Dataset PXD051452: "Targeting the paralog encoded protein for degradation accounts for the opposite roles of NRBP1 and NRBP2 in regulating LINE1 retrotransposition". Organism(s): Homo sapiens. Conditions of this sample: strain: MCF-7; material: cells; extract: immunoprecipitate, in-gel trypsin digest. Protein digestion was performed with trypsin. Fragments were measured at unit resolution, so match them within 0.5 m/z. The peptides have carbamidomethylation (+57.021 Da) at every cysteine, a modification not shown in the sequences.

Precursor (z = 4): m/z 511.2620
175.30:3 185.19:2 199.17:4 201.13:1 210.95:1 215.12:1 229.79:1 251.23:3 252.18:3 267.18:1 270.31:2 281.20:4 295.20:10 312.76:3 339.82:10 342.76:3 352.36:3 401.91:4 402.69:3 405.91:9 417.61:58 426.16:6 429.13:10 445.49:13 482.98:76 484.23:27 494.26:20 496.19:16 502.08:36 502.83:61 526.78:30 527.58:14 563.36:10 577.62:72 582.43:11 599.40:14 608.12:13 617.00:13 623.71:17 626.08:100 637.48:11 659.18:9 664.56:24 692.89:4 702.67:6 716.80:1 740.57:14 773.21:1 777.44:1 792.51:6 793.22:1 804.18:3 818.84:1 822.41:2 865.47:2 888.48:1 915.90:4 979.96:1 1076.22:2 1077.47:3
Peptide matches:
1. GGPTHLTKPTTTSSSERER 0.99
Chemical formula: C83H140N28O32
Calculated monoisotopic mass: 2041.0188 Da
Bond coverage: 7 of 18
Residues whose order the peaks leave open: G1-P3, T4-L6, T11-E18
Annotated peaks: y1 at 175.30, b4-H2O or y4(2+) at 295.20, y11(3+) at 417.61, b9(2+) at 445.49, y13(3+) at 494.26, b10(2+) at 496.19, y9(2+) at 526.78, b6 at 563.36, y10(2+) or y15(3+) at 577.62, y11-H2O(2+) at 617.00, b18(3+) at 623.71, y11(2+) at 626.08, y5-NH3 at 659.18, b7 at 664.56, y13(2+) at 740.57, b8 at 792.51, y16(2+) at 915.90